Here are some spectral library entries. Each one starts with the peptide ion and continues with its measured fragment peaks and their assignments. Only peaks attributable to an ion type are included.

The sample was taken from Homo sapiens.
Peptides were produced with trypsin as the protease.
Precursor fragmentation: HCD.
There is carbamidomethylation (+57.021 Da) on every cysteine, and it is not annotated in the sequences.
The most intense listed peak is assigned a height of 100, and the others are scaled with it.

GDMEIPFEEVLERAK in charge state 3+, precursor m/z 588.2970
129.10 = 6 y1-H2O
130.09 = 2 y1-NH3
147.11 = 6 y1
173.06 = 5 b2
217.13 = 15 internal PF-CO
233.10 = 7 internal ME-CO
245.13 = 11 internal PF
261.09 = 24 internal ME
286.09 = 7 b3-H2O
304.10 = 5 b3
374.17 = 10 internal MEI
374.25 = 3 y3
415.13 = 3 b4-H2O
433.14 = 7 b4
503.22 = 7 internal PFEE
503.29 = 8 y4
546.22 = 2 b5
560.80 = 6 y9++
600.33 = 3 y10-H2O++
600.82 = 4 y10-NH3++
609.33 = 100 y10++
616.38 = 16 y5
665.87 = 28 y11++
715.45 = 12 y6
721.39 = 2 y12-H2O++
721.89 = 3 y12-H2O++ 13C
730.40 = 9 y12++
795.92 = 7 y13++
844.49 = 19 y7
973.53 = 23 y8
1120.60 = 22 y9
1217.66 = 22 y10
Match confidence: very strong, 99%

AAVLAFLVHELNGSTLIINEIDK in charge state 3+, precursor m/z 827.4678
228.13 = 9 internal LN
242.15 = 69 b3
244.09 = 13 internal NE
262.14 = 19 y2
284.20 = 10 internal AVL
332.20 = 13 internal LAF
355.23 = 25 b4
357.18 = 20 internal ELN
375.22 = 14 y3
398.28 = 10 a5
426.27 = 20 b5
470.26 = 13 internal IINE
504.27 = 14 y4
573.34 = 15 b6
601.29 = 10 y5-NH3
618.31 = 54 y5
668.37 = 11 b13++
686.43 = 11 b7
731.39 = 100 y6
810.45 = 25 b16-NH3++
844.48 = 94 y7
848.45 = 20 y15++
957.56 = 44 y8
1028.08 = 13 y18++
1051.59 = 38 b10
1055.08 = 10 y19-NH3++
1058.61 = 31 y9
1063.57 = 23 y19++
1120.12 = 16 y20++
1145.64 = 12 y10
1164.68 = 32 b11
1202.66 = 26 y11
1278.70 = 11 b12
1316.71 = 30 y12
1335.75 = 9 b13
1429.80 = 17 y13
1505.81 = 14 b15-H2O
1558.84 = 16 y14
1695.89 = 10 y15
1696.89 = 13 y15 13C
Match confidence: very strong, 99%

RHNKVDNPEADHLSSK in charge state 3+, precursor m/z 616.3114
129.10 = 25 y1-H2O
130.09 = 6 y1-NH3
147.11 = 9 y1
199.11 = 7 internal PE-CO
216.13 = 7 y2-H2O
227.10 = 5 internal PE
234.15 = 16 y2
268.66 = 17 b4++
294.17 = 8 b2
309.19 = 26 b5-H2O++
318.19 = 17 b5++
321.18 = 28 y3
375.70 = 53 b6++
408.21 = 15 b3
413.17 = 6 internal PEAD
424.21 = 33 b7-NH3++
432.73 = 40 b7++
434.26 = 8 y4
492.24 = 79 y9++
536.31 = 18 b4
545.77 = 17 b9++
571.32 = 38 y5
610.31 = 19 precursor-H2O+++
610.64 = 43 precursor-NH3+++
635.38 = 6 b5
638.80 = 14 b11++
639.31 = 20 b11++ 13C
686.35 = 23 y6
707.33 = 20 b12++
750.40 = 71 b6
757.38 = 66 y7
798.88 = 11 b14-NH3++
807.39 = 6 b14++
807.90 = 7 b14++ 13C
847.41 = 48 b7-NH3
864.44 = 54 b7
868.42 = 9 y8-H2O
886.42 = 29 y8
965.47 = 8 y9-H2O
983.48 = 100 y9
1097.52 = 14 y10
1212.54 = 17 y11
1276.62 = 14 b11
Match confidence: very strong, 99%

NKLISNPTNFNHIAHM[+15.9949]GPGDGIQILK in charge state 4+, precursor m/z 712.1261
110.07 = 22 imm(H)
129.10 = 100 y1-H2O
147.11 = 38 y1
199.18 = 30 internal LI-CO
202.08 = 19 internal SN
226.12 = 73 b2-NH3
227.18 = 21 internal LI
243.15 = 67 b2
260.20 = 12 y2
338.22 = 36 b3-H2O
356.23 = 87 b3
469.32 = 36 b4
470.78 = 24 y9++
670.39 = 25 b6
671.45 = 20 y6
696.13 = 42 precursor-CH4SO++++
696.38 = 46 precursor-CH4SO++++ 13C
707.87 = 35 precursor-NH3++++
708.12 = 50 precursor-NH3++++ 13C
726.04 = 66 y20+++
764.05 = 19 y21+++
793.06 = 48 y22+++
825.08 = 26 b23+++
825.41 = 47 b23+++ 13C
830.77 = 43 y23+++
851.44 = 24 b15++
858.95 = 23 y16++
868.46 = 31 y24+++
868.79 = 62 y24+++ 13C
932.49 = 11 y17++
940.54 = 23 y9
989.50 = 46 y18++
997.57 = 36 y10
1040.02 = 19 y19++
1056.55 = 21 y20-CH4SO++
1088.55 = 36 y20++
1189.10 = 22 y22++
Match confidence: very strong, 99%